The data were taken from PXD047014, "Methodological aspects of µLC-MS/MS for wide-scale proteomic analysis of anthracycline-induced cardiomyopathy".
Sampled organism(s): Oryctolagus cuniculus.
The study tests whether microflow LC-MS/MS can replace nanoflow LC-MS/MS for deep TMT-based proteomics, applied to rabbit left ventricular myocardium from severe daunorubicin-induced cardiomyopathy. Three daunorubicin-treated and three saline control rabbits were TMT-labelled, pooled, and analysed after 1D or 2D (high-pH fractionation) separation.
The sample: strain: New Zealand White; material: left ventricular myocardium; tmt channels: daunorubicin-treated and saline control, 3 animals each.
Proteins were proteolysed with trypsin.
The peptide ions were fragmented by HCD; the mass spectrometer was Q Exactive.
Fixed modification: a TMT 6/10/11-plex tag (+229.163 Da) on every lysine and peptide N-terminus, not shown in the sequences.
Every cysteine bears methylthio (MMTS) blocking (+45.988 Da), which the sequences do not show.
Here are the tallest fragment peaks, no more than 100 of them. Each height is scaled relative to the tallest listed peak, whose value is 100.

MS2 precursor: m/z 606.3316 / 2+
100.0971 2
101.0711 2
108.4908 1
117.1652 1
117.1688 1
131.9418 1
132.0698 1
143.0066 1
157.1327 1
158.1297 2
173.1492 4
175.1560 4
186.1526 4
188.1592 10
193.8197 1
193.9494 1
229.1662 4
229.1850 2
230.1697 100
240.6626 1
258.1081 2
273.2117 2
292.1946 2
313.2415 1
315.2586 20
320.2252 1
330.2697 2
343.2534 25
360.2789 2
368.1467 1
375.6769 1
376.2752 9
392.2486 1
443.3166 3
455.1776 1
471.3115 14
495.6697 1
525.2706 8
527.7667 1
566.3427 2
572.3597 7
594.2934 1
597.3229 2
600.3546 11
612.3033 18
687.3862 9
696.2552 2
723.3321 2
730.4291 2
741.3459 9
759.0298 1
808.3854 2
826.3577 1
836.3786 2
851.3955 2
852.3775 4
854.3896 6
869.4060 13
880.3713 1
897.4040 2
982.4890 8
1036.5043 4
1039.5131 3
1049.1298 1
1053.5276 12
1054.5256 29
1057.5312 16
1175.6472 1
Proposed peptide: VAAESCK
Match confidence: highly likely
Alternative assignments: nothing close
Modifications: only the fixed ones
Elemental formula: C45[13C]8H92N10[15N]2O15S2
Precursor mass error: +2.5 ppm
Bonds covered: 4 of 6
Protein's organism: Oryctolagus cuniculus
Peak labels: 376.2752: y_1 | 525.2706: y_2 | 612.3033: y_3 | 741.3459: y_4 | 471.3115: b_3 | 600.3546: b_4 | 687.3862: b_5 | 836.3786: b_6 | 594.2934: y_3-H2O | 723.3321: y_4-H2O | 443.3166: a_3 | 572.3597: a_4 | 808.3854: a_6 | 597.3229: prec-H2O++ | 230.1697: whole tag